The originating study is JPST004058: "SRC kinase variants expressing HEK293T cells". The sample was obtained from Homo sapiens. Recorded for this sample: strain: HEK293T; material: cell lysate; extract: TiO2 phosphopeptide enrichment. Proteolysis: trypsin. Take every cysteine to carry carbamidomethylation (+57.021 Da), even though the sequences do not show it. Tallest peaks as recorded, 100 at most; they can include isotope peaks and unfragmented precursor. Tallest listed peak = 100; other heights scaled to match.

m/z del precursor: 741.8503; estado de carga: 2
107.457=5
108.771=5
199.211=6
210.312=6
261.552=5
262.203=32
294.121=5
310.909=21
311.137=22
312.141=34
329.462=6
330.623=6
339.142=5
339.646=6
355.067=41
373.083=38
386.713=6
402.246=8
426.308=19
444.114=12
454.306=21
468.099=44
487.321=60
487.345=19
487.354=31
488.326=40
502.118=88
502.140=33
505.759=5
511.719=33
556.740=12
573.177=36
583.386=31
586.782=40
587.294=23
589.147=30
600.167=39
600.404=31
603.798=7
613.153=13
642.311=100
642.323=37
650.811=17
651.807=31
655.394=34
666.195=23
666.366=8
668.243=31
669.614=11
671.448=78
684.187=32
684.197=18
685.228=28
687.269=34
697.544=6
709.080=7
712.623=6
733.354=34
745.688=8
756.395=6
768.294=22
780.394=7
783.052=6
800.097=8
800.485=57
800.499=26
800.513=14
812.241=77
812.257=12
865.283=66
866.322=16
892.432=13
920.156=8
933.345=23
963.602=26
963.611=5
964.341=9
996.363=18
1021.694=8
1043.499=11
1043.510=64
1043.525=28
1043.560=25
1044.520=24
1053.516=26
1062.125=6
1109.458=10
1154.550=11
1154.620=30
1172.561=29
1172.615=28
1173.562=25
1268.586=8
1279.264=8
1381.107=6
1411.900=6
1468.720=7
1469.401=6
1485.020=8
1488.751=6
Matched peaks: 642.31: y10-NH3²⁺, 502.12: int. EY(ph)E, 671.45: y6, 865.28: b7-H2O, 1043.51: y8, 487.32: y4, 800.49: y7, 488.33: y4 M+1, 586.78: y9²⁺, 600.40: y5, 583.39: y5-NH3, 1172.56: y9, 1173.56: y9 M+1, 1044.52: y8 M+1, 311.14: b3, 996.36: b8, 650.81: y10²⁺, 444.11: int. Y(ph)EA, 812.26: b6, 1154.55: y9-H2O, 1109.46: b9
Ranking:
1) (pyro)-QAQEY(ph)EALLNIK: 99%
Modifications: cyclisation to pyroglutamate on the N-terminus and phosphorylation on Y5
Molecular formula: C63H100N15O24P
Precursor mass error: +3.9 ppm
Explained intensity: 37%
Bond coverage: 8 of 11
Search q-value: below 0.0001
Protein match: Keratin, type I cytoskeletal 18 (KRT18, P05783)
Protein positions: 359-370
Observed mass: 1481.686 Da